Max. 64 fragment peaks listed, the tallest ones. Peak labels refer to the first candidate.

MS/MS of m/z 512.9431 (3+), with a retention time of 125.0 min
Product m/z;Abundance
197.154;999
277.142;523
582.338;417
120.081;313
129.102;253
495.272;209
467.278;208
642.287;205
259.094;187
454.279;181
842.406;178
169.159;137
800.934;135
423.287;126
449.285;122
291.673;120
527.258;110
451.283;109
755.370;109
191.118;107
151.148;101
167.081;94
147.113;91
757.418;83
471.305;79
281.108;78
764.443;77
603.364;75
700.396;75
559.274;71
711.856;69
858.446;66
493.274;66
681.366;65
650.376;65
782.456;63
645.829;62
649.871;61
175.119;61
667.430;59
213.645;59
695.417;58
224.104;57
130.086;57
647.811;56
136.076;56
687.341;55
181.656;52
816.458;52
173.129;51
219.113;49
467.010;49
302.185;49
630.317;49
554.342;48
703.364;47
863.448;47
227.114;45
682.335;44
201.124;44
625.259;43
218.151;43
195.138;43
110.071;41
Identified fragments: y1 +K (147.11); y2 +A (218.15); y5 +GHD (527.26); y6 +D (642.29); y7 +L (755.37); y8 +S (842.41); b4 (454.28); b5 +Q (582.34); b5++ (291.67); b6 +I (695.42); b7 +S (782.46); y1-H2O (129.10); y1-NH3 (130.09); y2-NH3 (201.12); y6-NH3 (625.26); b2-NH3 (227.11); b7-H2O (764.44); b13-NH3++ (687.34); a5 (554.34); a6 (667.43); imm(H) (110.07)
Plausible peptides:
- SRPLQISLDGHDAK: 99%
Mods: none | Formula: C65H109N21O22 | Precursor mass error: +1.2 ppm | Intensity explained: 31% | Bonds covered: 8 of 13 | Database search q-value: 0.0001 | Neutral mass: 1535.807 Da

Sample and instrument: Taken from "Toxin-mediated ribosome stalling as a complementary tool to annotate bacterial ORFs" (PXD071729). The sample was sourced from Mycobacterium tuberculosis H37Rv. The study uses induction of the ribosome-stalling toxin VapC4 in Mycobacterium tuberculosis to find newly synthesized proteins and help annotate open reading frames. A vapC4 expression plasmid was induced (or not) with anhydrotetracycline in a parental strain and a vapBC4 deletion strain, and nascent proteins were labelled and enriched. Protease for the digest: trypsin. The peptides were measured on Orbitrap Eclipse.